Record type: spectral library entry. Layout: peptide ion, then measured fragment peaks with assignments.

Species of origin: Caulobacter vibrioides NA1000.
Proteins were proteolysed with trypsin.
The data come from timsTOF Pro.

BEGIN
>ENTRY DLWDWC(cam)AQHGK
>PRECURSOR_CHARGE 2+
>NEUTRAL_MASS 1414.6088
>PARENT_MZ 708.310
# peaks
picco 213.087: 129, picco 285.086: 338, picco 302.112: 281 "int. WD", picco 341.191: 370 "y3", picco 352.159: 116
picco 394.161: 116, picco 443.690: 171, picco 443.702: 350 "y7^2", picco 469.251: 264 "y4", picco 512.203: 150
picco 520.244: 122, picco 530.224: 657 "b4", picco 540.288: 330 "y5", picco 586.750: 236, picco 594.255: 821 "y9^2"
picco 594.757: 997 "y9^2 isotope", picco 623.271: 131, picco 651.297: 208, picco 655.281: 173, picco 671.278: 113
picco 699.307: 187 "precursor-H2O^2", picco 699.807: 590, picco 700.315: 935 "y6", picco 700.329: 528, picco 705.230: 120
picco 716.301: 243 "b5", picco 857.370: 113, picco 858.324: 112 "b6-H2O", picco 886.395: 654 "y7", picco 886.422: 160
picco 947.369: 132 "b7", picco 983.393: 138, picco 1001.425: 935 "y8", picco 1044.570: 255, picco 1169.479: 567
picco 1187.490: 185, picco 1310.570: 249, picco 1371.636: 178, picco 1414.714: 999, picco 1416.713: 454
END
ID confidence: near certain